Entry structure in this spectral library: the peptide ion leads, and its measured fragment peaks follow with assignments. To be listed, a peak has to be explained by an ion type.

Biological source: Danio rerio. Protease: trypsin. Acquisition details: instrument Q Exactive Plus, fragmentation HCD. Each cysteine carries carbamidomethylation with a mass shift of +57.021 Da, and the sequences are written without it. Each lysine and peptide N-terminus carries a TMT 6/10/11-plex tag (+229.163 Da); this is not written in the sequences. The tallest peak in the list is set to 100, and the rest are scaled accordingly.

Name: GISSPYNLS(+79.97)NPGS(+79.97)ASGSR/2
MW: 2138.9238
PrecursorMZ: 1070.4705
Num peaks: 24
175.118 16 y1
230.169 20 tag ion
262.150 6 y2
287.190 19 b1
319.171 16 y3
372.279 20 a2
400.274 32 b2
406.202 19 y4
477.239 28 y5
487.305 29 b3
546.260 7 y6-H3PO4
546.342 11 a4
556.326 9 b4-H2O
574.337 50 b4
700.333 47 y8-H3PO4
798.308 12 y8
806.456 7 a6
814.375 19 y9-H3PO4
834.451 11 b6
948.492 24 b7
1021.475 100 parent-H3PO4++
1061.576 16 b8
1130.599 18 b9-H3PO4
1244.642 29 b10-H3PO4
Chance of being right: 0.99

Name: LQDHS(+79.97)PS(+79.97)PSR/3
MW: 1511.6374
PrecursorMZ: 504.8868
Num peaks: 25
110.071 100 Imm-H
112.087 8 Imm-R-NH3
158.092 10 y1-NH3
175.119 32 y1
230.170 13 tag ion
312.130 12 y5++
341.193 6 y3-H2O
343.253 12 b1
353.197 16 b4-H2O++
359.203 71 y3
362.202 32 b4++
396.713 69 b5-H3PO4++
415.173 6 y7-H3PO4++
428.225 20 y4-H3PO4
445.238 8 b6-H3PO4++
445.701 12 b5++
471.312 17 b2
472.226 70 parent-H3PO4+++
525.277 89 y5-H3PO4
528.739 22 b7-H3PO4++
586.338 99 b3
623.253 6 y5
692.272 8 y6-H3PO4
723.395 11 b4
792.418 12 b5-H3PO4
Chance of being right: 0.99